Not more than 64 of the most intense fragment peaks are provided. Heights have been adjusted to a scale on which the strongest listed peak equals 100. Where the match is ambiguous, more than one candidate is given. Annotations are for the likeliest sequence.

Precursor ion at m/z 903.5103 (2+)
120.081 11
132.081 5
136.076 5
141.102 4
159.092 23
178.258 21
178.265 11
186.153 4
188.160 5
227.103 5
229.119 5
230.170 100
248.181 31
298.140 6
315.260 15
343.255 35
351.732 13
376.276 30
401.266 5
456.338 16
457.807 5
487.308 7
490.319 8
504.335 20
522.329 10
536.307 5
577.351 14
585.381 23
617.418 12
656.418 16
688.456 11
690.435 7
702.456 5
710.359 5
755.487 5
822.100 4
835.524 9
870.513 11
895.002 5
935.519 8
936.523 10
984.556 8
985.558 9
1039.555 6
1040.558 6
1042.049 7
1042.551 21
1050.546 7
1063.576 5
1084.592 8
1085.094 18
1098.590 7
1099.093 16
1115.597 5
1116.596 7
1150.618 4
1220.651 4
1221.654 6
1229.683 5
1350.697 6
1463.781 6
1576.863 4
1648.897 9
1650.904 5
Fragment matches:
y1 +K(+229.16) 376.276
y2 +N 490.319
y3 +S 577.351
y4 +L 690.435
y6 +NM 935.519
y7 +D 1050.546
y9 +AV 1220.651
b1 +(+229.16)-L 343.255
b2 +I 456.338
b3 +E 585.381
b4 +A 656.418
b5 +V 755.487
b6 +D 870.513
b7 +N 984.556
b8 +M 1115.597
a1 315.260
tag ion 230.170
y6 13C 936.523
b7 13C 985.558
b8 13C 1116.596
y9 13C 1221.654
Peptide call: (+229.16)-LIEAVDNMLSNK(+229.16) via the M+1 peak - fairly high, 85%
Modifications: a TMT 6/10/11-plex tag on the N-terminus and a TMT 6/10/11-plex tag on K12
Formula: C73[13C]8H139N17[15N]2O24S
Cleavages seen: 11 of 11
Residues whose order the peaks leave open: none

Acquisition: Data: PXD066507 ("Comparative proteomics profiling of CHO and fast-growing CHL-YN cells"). The sample was prepared from Cricetulus griseus. The sample was digested using trypsin. Spectra were acquired by HCD fragmentation; the instrument was Orbitrap Fusion Lumos.